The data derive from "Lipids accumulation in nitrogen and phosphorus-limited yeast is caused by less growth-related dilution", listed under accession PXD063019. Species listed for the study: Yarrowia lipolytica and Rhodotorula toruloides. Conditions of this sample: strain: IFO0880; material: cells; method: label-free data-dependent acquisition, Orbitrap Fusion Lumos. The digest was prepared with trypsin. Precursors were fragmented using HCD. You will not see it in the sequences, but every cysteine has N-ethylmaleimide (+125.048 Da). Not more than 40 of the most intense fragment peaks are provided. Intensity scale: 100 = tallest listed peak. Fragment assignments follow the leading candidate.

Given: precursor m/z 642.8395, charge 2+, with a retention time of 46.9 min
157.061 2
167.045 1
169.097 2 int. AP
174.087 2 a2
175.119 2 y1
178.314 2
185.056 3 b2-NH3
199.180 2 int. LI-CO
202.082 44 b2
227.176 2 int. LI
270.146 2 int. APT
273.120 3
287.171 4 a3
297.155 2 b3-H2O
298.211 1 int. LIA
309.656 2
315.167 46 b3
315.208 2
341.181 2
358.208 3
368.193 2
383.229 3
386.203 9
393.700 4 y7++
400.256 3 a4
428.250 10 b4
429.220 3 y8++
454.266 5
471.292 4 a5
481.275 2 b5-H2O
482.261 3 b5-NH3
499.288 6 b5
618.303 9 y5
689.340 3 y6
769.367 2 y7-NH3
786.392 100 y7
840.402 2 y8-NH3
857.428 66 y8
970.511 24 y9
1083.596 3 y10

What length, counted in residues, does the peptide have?
Peptide length = 12 residues.

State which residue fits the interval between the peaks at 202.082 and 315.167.
Difference 113.085, in line with leucine or isoleucine (L/I) (residue mass 113.084).

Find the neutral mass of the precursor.
Mass (neutral) 1283.664 Da, computed as (m/z − 1.00728) × 2.

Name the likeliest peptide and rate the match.
SNLIAPAPTMNR
P(correct): 99%

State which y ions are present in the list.
y1, y5, y6, y7, y8, y9 and y10.

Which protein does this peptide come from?
RHTO0S02e15412g1_1 (RHTO0S_02e15412g, A0A061AIU3, Rhodotorula toruloides), residues 435 to 446; the same sequence is also encoded elsewhere (other genes: 1).

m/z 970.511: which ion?
m/z 970.511: y9, the last 9 residues (IAPAPTMNR), charge 1+.

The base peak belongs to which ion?
The annotation at m/z 786.392 is y7, which stands for the last 7 residues (PAPTMNR), charge 1+.